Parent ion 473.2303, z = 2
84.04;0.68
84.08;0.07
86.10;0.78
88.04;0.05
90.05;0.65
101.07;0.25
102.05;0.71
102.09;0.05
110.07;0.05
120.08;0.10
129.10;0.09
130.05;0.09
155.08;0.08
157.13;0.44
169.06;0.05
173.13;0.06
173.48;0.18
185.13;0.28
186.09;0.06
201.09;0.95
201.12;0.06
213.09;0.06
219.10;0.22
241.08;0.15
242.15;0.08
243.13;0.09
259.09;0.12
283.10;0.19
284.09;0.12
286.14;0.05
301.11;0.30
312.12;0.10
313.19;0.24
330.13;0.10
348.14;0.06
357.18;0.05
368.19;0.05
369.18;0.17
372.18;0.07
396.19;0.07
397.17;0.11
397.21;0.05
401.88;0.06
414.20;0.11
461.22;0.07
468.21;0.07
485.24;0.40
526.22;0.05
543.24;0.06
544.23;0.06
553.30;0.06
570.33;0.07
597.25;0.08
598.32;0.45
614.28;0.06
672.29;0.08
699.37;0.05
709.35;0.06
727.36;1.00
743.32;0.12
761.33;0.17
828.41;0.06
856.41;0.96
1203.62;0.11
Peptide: AIQGDIEEA [99%]
PTMs: none
Elemental formula: C39H64N10O17
Mass error: +1.0 ppm
Matched intensity: 80%
Cleavages seen: 6 of 8
Protein: Riboflavin kinase (RFK, Q969G6)
Location: 118-126
Neutral mass: 944.446 Da
Stretches of unproven order: A1-I2, G4-D5
Fragment matches:
84.04;0.68 Imm-E-H2O
84.08;0.07 ?
86.10;0.78 Imm-L/I
88.04;0.05 Imm-D
90.05;0.65 y1
101.07;0.25 Imm-Q
102.05;0.71 Imm-E
102.09;0.05 ?
110.07;0.05 ?
120.08;0.10 ?
129.10;0.09 ?
130.05;0.09 ?
155.08;0.08 ?
157.13;0.44 a2
169.06;0.05 ?
173.13;0.06 ?
173.48;0.18 ?
185.13;0.28 b2
186.09;0.06 internal QG
201.09;0.95 y2-H2O
201.12;0.06 ?
213.09;0.06 ?
219.10;0.22 y2
241.08;0.15 internal EE-H2O
242.15;0.08 internal IQ
243.13;0.09 internal IE
259.09;0.12 internal EE
283.10;0.19 ?
284.09;0.12 ?
286.14;0.05 internal GDI
301.11;0.30 internal QGD
312.12;0.10 ?
313.19;0.24 b3
330.13;0.10 y3-H2O
348.14;0.06 y3
357.18;0.05 ?
368.19;0.05 ?
369.18;0.17 ?
372.18;0.07 internal IEE
396.19;0.07 ?
397.17;0.11 ?
397.21;0.05 ?
401.88;0.06 ?
414.20;0.11 internal IQGD
461.22;0.07 y4
468.21;0.07 b5-NH3
485.24;0.40 b5
526.22;0.05 ?
543.24;0.06 ?
544.23;0.06 ?
553.30;0.06 ?
570.33;0.07 a6
597.25;0.08 ?
598.32;0.45 b6
614.28;0.06 ?
672.29;0.08 ?
699.37;0.05 a7
709.35;0.06 b7-H2O
727.36;1.00 b7
743.32;0.12 y7-H2O
761.33;0.17 y7
828.41;0.06 a8
856.41;0.96 b8
1203.62;0.11 ?

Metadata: This one is from Homo sapiens. Experimental condition: run type: fraction series; strain: SK-N-MC expressing HLA-A*02:01; material: cells; health: Ewing sarcoma; treatment: untreated; extract: HLA class I peptides (bb7.2 immunoprecipitation); fraction: 2. Data were acquired on peptides that had not been treated with a protease. Instrument = Orbitrap Fusion.